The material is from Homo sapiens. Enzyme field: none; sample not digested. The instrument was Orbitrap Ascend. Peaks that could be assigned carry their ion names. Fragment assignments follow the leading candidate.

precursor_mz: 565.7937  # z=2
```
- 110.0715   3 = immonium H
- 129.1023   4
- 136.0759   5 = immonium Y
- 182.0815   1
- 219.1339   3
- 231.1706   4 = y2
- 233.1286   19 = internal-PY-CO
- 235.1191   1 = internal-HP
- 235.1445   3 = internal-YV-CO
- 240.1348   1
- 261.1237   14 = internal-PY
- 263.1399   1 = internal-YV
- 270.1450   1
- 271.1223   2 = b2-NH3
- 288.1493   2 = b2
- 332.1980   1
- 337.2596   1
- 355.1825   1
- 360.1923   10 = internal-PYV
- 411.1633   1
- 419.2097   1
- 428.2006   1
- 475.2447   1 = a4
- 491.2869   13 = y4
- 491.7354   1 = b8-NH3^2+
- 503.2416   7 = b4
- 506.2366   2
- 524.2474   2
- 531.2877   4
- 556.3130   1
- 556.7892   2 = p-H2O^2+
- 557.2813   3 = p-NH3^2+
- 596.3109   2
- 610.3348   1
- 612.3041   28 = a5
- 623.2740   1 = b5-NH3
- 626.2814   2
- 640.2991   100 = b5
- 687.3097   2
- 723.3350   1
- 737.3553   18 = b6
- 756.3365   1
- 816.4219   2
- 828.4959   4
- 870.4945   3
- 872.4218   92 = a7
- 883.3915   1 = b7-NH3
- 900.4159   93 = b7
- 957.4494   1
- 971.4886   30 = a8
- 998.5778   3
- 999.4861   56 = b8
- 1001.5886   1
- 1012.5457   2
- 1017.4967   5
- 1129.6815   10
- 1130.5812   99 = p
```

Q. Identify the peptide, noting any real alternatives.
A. MRSQHPYVL
Conf.: confident

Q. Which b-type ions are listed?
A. b2, b4, b5, b6, b7 and b8.

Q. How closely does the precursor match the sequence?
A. Computed m/z 565.7924, giving +2.3 ppm error.

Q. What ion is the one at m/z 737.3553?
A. Assignment for m/z 737.3553: b6, i.e. the first 6 residues (MRSQHP), charge 1+.

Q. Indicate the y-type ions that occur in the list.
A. y2 and y4.